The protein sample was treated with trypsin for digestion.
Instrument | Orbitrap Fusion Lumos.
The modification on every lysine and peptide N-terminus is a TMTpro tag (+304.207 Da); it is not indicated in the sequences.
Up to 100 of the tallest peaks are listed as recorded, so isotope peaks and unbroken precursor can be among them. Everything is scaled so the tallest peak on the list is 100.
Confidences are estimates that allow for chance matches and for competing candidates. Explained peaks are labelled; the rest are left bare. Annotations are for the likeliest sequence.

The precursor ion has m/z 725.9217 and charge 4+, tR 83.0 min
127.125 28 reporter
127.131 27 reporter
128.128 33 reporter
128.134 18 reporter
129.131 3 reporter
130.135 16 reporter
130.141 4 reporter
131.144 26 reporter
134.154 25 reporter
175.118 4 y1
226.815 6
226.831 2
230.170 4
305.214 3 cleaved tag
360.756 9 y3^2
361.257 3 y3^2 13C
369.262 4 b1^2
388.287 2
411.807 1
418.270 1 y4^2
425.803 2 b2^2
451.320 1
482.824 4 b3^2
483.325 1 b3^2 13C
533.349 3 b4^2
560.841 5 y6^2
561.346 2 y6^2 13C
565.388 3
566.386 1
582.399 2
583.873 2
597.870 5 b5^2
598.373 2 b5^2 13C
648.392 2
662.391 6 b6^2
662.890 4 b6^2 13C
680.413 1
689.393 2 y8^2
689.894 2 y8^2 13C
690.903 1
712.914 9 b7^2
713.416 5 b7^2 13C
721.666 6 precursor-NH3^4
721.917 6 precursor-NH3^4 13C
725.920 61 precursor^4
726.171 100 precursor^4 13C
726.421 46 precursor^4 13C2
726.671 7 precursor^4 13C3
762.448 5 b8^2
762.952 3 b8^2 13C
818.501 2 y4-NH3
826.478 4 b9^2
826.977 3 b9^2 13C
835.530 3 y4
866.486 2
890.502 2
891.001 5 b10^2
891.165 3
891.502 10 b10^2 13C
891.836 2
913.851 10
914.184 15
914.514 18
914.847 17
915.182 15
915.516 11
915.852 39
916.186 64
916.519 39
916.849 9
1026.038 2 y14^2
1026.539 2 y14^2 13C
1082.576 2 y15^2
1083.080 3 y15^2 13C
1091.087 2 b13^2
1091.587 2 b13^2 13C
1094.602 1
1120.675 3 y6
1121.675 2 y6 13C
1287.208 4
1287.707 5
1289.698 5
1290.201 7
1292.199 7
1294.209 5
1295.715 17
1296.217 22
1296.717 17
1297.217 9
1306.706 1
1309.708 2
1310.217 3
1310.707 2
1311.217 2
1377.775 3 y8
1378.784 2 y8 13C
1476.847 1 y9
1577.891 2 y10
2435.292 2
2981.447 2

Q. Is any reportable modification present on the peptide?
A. No, none to report.

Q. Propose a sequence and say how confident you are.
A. KLNTEETVQEWVDKIR
Confidence in the match: high

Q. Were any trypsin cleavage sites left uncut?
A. 2 left uncut: after K1 and K14.

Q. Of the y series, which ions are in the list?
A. y1, y3, y4, y6, y8, y9, y10, y14 and y15.

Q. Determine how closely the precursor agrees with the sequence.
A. Calculated m/z: 725.9220; error: -0.4 ppm.